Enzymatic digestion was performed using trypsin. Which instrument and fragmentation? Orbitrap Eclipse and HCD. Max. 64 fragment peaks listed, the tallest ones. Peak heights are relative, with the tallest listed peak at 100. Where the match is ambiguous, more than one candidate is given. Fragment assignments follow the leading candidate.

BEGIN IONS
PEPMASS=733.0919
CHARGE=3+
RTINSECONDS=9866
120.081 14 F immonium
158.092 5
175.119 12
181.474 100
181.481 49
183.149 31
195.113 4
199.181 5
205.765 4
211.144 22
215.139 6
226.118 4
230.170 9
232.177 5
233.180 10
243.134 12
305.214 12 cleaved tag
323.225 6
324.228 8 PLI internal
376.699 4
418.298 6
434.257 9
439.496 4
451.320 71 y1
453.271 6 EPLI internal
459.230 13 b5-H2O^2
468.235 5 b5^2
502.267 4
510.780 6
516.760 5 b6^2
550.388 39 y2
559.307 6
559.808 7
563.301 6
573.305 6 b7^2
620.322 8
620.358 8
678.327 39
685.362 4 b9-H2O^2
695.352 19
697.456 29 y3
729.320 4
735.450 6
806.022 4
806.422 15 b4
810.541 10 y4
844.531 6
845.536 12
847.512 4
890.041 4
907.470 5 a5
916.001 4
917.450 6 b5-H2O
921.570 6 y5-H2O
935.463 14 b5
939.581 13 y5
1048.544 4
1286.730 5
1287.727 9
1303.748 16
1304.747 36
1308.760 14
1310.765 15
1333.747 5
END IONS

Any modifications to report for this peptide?
Yes, it bears a TMTpro tag on K4 and a TMTpro tag on K13.

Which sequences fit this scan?
EEDK(+304.21)EPLIELFVK(+304.21)
Match probability: 0.99

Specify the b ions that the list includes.
b4, b5, b6 and b7.

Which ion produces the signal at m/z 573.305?
It is b7^2 at m/z 573.305: the first 7 residues (EEDKEPL), charge 2+.

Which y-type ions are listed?
y1, y2, y3, y4 and y5.

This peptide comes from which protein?
Chloride intracellular channel protein 4 (CLIC4, Q9Y696, Homo sapiens), residues 12 to 24 (other genes whose proteins hold it: 1).